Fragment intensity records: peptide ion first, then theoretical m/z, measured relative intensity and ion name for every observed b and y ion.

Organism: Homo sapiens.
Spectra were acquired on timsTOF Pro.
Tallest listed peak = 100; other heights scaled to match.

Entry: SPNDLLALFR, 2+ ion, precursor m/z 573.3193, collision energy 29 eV
pic 414.162 / 100 (b4);
pic 506.309 / 34 (y4);
pic 527.246 / 49 (b5);
pic 619.393 / 78 (y5);
pic 640.330 / 58 (b6);
pic 732.477 / 40 (y6);
pic 847.504 / 19 (y7);
pic 961.547 / 52 (y8)

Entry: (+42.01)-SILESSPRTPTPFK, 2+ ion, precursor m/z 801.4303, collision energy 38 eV
pic 243.134 / 100 (b2);
pic 356.218 / 64 (b3);
pic 589.334 / 68 (y5);
pic 1117.600 / 34 (y10);
pic 1246.643 / 51 (y11)

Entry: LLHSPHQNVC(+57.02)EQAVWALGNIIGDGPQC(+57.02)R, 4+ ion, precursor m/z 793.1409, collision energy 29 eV
pic 335.150 / 37 (y2);
pic 364.234 / 20 (b3);
pic 407.222 / 48 (b7(2+));
pic 451.266 / 43 (b4);
pic 451.711 / 100 (y8(2+));
pic 464.243 / 40 (b8(2+));
pic 508.253 / 46 (y9(2+));
pic 513.778 / 16 (b9(2+));
pic 560.261 / 74 (y4);
pic 565.275 / 43 (y10(2+));
pic 593.785 / 38 (y11(2+));
pic 593.793 / 60 (b10(2+));
pic 617.282 / 58 (y5);
pic 650.327 / 22 (y12(2+));
pic 658.314 / 51 (b11(2+));
pic 685.378 / 35 (b6);
pic 685.846 / 54 (y13(2+));
pic 722.344 / 46 (b12(2+));
pic 732.309 / 52 (y6);
pic 757.862 / 10 (b13(2+));
pic 778.886 / 31 (y14(2+));
pic 789.331 / 86 (y7);
pic 807.396 / 45 (b14(2+));
pic 813.437 / 27 (b7);
pic 900.436 / 30 (b15(2+));
pic 902.415 / 58 (y8);
pic 935.954 / 57 (b16(2+));
pic 992.489 / 41 (y18(2+));
pic 992.497 / 22 (b17(2+));
pic 1015.499 / 31 (y9);
pic 1021.007 / 33 (b18(2+));
pic 1026.548 / 4 (b9);
pic 1078.029 / 40 (b19(2+));
pic 1129.542 / 27 (y10);
pic 1134.571 / 39 (b20(2+));
pic 1186.563 / 20 (y11);
pic 1186.579 / 15 (b10);
pic 1191.113 / 43 (b21(2+))